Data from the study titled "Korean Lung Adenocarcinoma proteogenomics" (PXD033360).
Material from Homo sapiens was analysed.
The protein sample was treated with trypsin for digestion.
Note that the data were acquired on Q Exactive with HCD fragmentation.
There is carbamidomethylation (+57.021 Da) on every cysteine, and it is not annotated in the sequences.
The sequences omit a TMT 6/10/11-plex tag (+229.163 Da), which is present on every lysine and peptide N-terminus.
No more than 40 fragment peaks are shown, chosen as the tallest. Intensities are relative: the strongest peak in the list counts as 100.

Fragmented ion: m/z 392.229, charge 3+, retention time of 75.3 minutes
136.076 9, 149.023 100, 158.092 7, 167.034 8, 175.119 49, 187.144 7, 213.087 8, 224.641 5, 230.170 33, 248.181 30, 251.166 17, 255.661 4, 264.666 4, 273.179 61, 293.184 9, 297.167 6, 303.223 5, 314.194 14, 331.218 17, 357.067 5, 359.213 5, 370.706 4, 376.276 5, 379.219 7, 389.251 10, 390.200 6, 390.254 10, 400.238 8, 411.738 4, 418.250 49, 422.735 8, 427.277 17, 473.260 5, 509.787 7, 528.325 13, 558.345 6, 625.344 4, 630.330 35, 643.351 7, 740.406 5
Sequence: TSPDTLRR [99%]
PTMs: only the fixed ones
Formula: C46[13C]4H88N15[15N]O16
Theoretical neutral mass: 1173.6669 Da
Protein's organism: Homo sapiens
Order not fixed by the main ion series: P3-D4, T5-R7
Peaks accounted for: {"y1": 175.12, "y4^2": 273.18, "y6^2": 379.22, "y7^2": 422.74, "b1": 331.22, "b2": 418.25, "b4": 630.33, "y1-NH3": 158.09, "y2-NH3": 314.19, "y3-NH3": 427.28, "y4-NH3": 528.33, "y4-NH3^2": 264.67, "y5-NH3": 643.35, "y6-NH3": 740.41, "y6-NH3^2": 370.71, "b2-H2O": 400.24, "a1": 303.22, "a2": 390.25, "PD internal": 213.09, "cleaved tag": 230.17}